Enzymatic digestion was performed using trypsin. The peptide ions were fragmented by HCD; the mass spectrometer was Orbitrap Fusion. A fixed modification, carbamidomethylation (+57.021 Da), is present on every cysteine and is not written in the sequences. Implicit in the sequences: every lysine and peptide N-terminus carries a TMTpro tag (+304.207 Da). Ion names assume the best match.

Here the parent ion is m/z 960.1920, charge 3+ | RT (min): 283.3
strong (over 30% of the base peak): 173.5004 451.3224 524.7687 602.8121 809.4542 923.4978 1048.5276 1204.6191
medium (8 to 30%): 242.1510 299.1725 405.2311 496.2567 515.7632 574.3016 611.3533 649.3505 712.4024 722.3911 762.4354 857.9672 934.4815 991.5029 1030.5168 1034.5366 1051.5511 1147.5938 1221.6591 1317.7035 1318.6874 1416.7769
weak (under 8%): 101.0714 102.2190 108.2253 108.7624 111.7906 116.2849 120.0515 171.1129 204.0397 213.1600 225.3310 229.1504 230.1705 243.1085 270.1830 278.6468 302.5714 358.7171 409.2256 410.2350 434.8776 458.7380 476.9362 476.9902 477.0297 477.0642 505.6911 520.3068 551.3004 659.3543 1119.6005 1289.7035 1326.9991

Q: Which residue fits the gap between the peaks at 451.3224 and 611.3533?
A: The residue mass of cysteine (C) with carbamidomethylation is 160.0306, which matches the gap of 160.0309.

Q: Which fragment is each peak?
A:
ion	m/z
immonium Q	101.0714
LG internal	171.1129
LV internal	213.1600
LQ internal	242.1510
QN internal	243.1085
VGL internal	270.1830
LQG internal	299.1725
y4²⁺	405.2311
y1	451.3224
b2	520.3068
y2	611.3533
b3	649.3505
y3	712.4024
b4	762.4354
y4	809.4542
y5	923.4978
b6	934.4815
b7	991.5029
b8-H2O	1030.5168
y6-NH3	1034.5366
b8	1048.5276
y6	1051.5511
a9	1119.6005
b9	1147.5938
b10	1204.6191
y8	1221.6591
a11	1289.7035
b11	1317.7035
b12	1416.7769

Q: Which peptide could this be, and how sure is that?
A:
  TNELGDGGVGLVLQGLQNPTCK	0.99

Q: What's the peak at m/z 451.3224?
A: The ion at m/z 451.3224 is y1, corresponding to the last residue (K), charge 1+.

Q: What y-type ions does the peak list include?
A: y1, y2, y3, y4, y5, y6 and y8.

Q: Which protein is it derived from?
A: Ribonuclease inhibitor (Rnh1, Q91VI7), residues 60 to 81.